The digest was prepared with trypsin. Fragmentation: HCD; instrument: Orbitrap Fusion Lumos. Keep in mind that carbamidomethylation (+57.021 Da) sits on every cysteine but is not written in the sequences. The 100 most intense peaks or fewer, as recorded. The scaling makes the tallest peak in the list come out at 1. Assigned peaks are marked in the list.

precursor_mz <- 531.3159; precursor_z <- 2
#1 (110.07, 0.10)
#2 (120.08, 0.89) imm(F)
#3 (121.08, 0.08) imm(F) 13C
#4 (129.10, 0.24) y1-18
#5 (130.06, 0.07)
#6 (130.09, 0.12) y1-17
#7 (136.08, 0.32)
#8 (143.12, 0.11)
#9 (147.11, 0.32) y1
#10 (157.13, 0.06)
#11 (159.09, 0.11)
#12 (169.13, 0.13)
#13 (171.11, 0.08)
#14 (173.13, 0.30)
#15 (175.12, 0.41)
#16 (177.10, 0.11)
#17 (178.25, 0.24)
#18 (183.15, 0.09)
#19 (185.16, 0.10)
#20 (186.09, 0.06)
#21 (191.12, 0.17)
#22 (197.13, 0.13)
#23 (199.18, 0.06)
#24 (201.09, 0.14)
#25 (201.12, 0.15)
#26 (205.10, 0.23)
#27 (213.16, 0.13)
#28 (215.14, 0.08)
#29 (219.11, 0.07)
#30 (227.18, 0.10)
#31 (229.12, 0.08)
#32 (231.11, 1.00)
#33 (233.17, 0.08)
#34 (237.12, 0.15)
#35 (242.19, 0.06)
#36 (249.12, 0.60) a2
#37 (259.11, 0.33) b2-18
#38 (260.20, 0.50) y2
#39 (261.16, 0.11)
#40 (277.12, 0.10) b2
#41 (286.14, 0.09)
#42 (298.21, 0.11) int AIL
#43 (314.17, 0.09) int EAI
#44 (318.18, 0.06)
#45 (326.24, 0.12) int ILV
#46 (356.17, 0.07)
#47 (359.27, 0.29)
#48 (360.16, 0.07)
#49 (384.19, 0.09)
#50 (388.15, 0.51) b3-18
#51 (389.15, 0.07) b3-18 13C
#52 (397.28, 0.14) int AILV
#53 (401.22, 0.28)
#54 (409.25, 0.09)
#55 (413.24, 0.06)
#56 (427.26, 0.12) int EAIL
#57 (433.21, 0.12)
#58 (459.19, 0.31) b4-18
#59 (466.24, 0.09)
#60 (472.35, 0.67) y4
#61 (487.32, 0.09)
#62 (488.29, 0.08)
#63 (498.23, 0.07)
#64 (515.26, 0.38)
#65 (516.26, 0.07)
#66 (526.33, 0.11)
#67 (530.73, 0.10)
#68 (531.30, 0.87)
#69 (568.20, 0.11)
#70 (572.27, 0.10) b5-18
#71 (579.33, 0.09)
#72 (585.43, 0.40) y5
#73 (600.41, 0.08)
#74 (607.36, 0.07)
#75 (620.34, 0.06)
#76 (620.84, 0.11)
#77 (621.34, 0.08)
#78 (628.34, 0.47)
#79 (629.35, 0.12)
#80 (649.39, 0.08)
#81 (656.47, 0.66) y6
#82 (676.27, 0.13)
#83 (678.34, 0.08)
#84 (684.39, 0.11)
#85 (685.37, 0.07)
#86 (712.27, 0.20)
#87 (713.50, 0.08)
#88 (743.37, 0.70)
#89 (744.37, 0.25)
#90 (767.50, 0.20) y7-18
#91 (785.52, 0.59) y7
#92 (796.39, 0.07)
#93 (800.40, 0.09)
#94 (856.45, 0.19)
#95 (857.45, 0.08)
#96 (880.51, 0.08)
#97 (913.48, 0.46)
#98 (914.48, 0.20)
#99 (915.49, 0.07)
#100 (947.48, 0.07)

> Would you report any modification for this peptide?
The answer is no.

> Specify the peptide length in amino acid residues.
Its length is 9 residues.

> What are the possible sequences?
1. EFEAILVLK	99%
Another precursor seems to contribute: LKEVDVPVILILNK (3+, m/z 531.67): b2 242.19, y2 261.16, y4 487.32, y5 600.41, y6 713.50, b8 880.51